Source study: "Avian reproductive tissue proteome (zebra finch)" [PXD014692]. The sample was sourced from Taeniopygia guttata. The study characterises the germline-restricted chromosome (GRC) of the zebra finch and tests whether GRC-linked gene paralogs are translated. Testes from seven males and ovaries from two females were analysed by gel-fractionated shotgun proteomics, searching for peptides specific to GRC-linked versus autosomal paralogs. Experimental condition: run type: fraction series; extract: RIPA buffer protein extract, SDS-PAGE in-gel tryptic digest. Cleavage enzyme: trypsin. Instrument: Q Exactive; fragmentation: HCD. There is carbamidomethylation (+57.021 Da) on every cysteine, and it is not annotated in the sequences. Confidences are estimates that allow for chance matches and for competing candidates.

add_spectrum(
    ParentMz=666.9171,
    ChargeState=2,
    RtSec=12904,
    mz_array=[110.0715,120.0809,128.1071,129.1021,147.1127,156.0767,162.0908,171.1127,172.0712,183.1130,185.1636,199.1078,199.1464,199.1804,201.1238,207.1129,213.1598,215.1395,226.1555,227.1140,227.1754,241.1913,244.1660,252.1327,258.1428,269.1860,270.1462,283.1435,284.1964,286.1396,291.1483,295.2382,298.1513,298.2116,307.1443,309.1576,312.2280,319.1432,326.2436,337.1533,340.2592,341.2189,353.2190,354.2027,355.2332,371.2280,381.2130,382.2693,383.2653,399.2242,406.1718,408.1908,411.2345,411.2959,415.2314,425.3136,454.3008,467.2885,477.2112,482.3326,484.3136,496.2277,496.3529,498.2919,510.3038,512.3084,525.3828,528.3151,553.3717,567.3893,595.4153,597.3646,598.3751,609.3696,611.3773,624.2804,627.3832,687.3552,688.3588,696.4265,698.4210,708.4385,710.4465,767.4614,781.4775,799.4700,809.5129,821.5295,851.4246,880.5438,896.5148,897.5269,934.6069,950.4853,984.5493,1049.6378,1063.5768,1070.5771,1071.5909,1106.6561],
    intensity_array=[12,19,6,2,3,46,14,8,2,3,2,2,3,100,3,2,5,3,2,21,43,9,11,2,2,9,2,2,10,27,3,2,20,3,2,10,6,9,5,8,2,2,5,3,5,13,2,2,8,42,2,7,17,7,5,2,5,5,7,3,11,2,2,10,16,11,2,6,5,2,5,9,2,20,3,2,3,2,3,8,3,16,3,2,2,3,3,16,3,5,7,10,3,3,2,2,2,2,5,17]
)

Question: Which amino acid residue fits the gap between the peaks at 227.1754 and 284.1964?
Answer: The gap amounts to 57.0210; the matching residue is glycine (G) at residue mass 57.0215.

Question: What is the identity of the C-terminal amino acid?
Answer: H (histidine).

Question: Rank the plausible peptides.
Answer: LLGDILVVVLAAH (99%)

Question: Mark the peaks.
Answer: 110.0715 -> H immonium; 156.0767 -> y1; 171.1127 -> internal LG; 185.1636 -> internal LV-CO; 199.1804 -> a2; 213.1598 -> internal LV; 227.1140 -> y2; 227.1754 -> b2; 284.1964 -> b3; 286.1396 -> internal LGD; 298.1513 -> y3; 298.2116 -> internal VVV; 312.2280 -> internal LVV; 326.2436 -> internal ILV; 355.2332 -> internal VLAA; 371.2280 -> a4; 381.2130 -> b4-H2O; 383.2653 -> internal VVLA; 399.2242 -> b4; 411.2345 -> y4; 411.2959 -> internal LVVV; 425.3136 -> internal ILVV; 484.3136 -> a5; 510.3038 -> y5; 512.3084 -> b5; 609.3696 -> y6; 708.4385 -> y7; 821.5295 -> y8; 934.6069 -> y9; 1049.6378 -> y10; 1106.6561 -> y11

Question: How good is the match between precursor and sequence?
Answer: m/z (calc) = 666.9161; error = +1.5 ppm.

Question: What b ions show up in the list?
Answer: b2, b3, b4 and b5.

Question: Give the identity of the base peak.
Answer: m/z 199.1804 is identified as a2, representing the first 2 residues (LL), charge 1+, minus CO.